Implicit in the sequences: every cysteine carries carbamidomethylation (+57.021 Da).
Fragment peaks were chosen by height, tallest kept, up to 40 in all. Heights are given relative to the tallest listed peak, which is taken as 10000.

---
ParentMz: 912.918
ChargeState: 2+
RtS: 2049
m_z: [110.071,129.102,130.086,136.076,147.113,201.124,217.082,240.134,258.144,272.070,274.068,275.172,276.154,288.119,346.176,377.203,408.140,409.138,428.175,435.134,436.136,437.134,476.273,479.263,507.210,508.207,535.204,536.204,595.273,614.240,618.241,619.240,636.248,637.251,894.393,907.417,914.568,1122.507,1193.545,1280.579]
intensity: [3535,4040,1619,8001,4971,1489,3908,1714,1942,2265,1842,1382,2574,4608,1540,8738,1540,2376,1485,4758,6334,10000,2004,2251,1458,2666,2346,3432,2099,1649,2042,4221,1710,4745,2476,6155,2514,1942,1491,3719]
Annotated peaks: 147.113 -> y1 | 595.273 -> y5 | 907.417 -> y8 | 1122.507 -> y10 | 1193.545 -> y11 | 1280.579 -> y12 | 217.082 -> b2 | 288.119 -> b3 | 129.102 -> y1-H2O | 130.086 -> y1-NH3 | 428.175 -> b5-H2O | 240.134 -> int(ASV-H2O) | 258.144 -> int(ASV) | 614.240 -> int(PSQGED)
ID: SEAASVSATNPSQGEDFK 90%
Modified residues: none | Chemical formula: C75H117N21O32 | Bonds covered: 8 of 17 | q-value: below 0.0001 | Protein match: Neural cell adhesion molecule 1 (NCAM1, G1SQI4) | Residues: 1011-1028 | Organism: Oryctolagus cuniculus | Order taken from the database: S1-E2, A4-V6, T9-N10, P11-Q13, G14-F17

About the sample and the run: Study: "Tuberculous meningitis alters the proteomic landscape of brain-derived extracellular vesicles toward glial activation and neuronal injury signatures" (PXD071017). Sample origin: Oryctolagus cuniculus. Brain tissue EVs isolated by differential centrifugation and size exclusion chromatography; SDS solubilization, trypsin/LysC digestion, C18 desalting; nanoLC-MS/MS on Orbitrap Exploris 240, 110 min gradient, label-free. Experimental condition: material: brain-derived extracellular vesicles. Digested with trypsin. Note that the instrument was Orbitrap Exploris 240.